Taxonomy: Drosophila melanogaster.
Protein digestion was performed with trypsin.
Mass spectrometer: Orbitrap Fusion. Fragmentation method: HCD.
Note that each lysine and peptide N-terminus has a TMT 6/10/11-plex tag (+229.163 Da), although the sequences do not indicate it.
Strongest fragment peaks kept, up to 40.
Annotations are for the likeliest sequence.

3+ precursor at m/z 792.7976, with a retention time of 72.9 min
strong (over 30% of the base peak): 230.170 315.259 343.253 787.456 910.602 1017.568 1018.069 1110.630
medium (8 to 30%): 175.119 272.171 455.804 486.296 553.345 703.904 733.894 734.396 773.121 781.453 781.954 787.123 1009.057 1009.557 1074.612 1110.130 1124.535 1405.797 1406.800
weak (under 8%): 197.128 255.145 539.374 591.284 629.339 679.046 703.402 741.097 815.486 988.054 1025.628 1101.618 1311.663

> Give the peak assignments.
y1 (175.12) | y2 (272.17) | y5 (553.35) | y6 (910.60) | y6++ (455.80) | y7 (1025.63) | y11 (1405.80) | y11++ (703.40) | y12++ (781.45) | y16++ (1017.57) | b1 (343.25) | b3 (539.37) | b5 (815.49) | b6++ (486.30) | b11++ (733.89) | y2-NH3 (255.15) | y16-NH3++ (1009.06) | a1 (315.26) | parent-NH3+++ (787.12) | internal PV (197.13) | internal PVFER (629.34) | whole tag (230.17) | y11++ iso1 (703.90) | b11++ iso1 (734.40) | y12++ iso1 (781.95) | y16-NH3++ iso1 (1009.56) | y11 iso1 (1406.80)

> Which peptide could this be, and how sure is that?
LPVFERPGPEDKPIAPR 99%

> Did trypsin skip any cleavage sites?
Zero missed sites.